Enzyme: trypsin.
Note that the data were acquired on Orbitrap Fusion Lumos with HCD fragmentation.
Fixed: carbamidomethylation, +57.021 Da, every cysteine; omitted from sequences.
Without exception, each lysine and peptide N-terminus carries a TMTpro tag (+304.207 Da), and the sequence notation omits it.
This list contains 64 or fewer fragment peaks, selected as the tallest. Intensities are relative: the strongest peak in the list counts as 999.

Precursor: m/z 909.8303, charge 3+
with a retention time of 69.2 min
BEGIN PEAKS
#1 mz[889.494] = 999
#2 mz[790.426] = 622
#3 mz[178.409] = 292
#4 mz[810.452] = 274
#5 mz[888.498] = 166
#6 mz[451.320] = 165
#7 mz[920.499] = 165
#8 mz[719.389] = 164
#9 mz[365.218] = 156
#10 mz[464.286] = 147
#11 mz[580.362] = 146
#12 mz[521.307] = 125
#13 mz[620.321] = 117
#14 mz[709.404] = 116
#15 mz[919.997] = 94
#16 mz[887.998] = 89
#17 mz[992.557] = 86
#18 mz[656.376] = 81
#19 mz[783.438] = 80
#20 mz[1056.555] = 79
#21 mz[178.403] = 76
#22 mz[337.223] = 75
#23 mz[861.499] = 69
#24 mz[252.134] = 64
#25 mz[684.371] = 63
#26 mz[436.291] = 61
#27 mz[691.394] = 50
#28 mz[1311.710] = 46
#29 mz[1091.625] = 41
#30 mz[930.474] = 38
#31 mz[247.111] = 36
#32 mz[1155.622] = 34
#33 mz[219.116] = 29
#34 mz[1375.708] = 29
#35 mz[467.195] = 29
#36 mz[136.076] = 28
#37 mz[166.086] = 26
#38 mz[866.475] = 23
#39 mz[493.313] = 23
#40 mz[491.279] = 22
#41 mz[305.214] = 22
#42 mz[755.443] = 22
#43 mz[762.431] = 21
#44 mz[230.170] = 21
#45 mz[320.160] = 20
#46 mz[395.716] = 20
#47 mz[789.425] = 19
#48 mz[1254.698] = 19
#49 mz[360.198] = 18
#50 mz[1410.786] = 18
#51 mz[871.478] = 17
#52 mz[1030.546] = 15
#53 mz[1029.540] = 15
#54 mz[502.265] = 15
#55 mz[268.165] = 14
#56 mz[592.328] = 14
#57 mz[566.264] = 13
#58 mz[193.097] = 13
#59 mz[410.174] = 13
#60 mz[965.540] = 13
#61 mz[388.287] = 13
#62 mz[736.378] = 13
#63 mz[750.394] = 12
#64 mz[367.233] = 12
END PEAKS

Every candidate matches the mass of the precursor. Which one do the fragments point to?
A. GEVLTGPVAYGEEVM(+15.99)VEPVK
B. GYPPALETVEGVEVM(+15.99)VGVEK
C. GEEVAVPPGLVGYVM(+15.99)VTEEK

The answer is C. Per candidate, the matched b and y ions number 3 for A, 2 for B and 14 for C.

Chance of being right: 0.99
Assigned peaks: 451.320 [y1], 580.362 [y2], 709.404 [y3], 810.452 [y4], 1056.555 [y6], 1155.622 [y7], 1375.708 [y9], 871.478 [y13++], 919.997 [y14++], 789.425 [y19+++], 491.279 [b2], 620.321 [b3], 719.389 [b4], 790.426 [b5], 889.494 [b6], 691.394 [y3-H2O], 992.557 [y6-CH4SO], 1091.625 [y7-CH4SO], 1311.710 [y9-CH4SO], 1410.786 [y10-CH4SO], 887.998 [y14-CH4SO++], 592.328 [a3], 762.431 [a5], 861.499 [a6], 888.498 [precursor-CH4SO+++], 219.116 [internal VM(+15.99)-CO], 247.111 [internal VM(+15.99)], 252.134 [internal PPG], 268.165 [internal AVP], 320.160 [internal VGY], 365.218 [internal AVPP], 367.233 [internal VAVP], 410.174 [internal YVM(+15.99)], 464.286 [internal PPGLV], 467.195 [internal GYVM(+15.99)], 521.307 [internal PPGLVG], 136.076 [immonium Y], 305.214 [intact tag], 920.499 [y14++ M+1]